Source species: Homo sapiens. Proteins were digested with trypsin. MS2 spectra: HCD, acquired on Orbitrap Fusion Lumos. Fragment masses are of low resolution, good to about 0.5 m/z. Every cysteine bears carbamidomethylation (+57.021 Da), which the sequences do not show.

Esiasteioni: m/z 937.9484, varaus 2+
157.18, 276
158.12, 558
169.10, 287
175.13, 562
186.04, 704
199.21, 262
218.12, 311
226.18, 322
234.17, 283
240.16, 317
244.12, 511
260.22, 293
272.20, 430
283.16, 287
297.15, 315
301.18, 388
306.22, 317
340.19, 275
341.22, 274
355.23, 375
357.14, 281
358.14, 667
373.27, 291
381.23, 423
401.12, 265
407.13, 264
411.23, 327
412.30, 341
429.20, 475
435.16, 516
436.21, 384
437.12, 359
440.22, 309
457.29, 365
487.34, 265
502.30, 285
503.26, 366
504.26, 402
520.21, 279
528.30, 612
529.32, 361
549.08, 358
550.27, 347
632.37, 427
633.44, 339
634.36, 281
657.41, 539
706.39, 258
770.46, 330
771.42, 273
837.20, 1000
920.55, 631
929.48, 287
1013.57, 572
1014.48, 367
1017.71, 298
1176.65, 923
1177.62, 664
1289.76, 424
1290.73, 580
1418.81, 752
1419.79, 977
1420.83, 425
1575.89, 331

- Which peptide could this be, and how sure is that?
  NADGVELYNEIEFYAK (confidence 99%)

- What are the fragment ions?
  158.12: a2
169.10: b2-NH3
186.04: b2
218.12: y2
283.16: b3-H2O
301.18: b3
340.19: b4-H2O
358.14: b4
381.23: y3
440.22: b5-NH3
457.29: b5
528.30: y4
657.41: y5
770.46: y6
1013.57: y8
1014.48: y8 13C
1176.65: y9
1177.62: y9 13C
1289.76: y10
1418.81: y11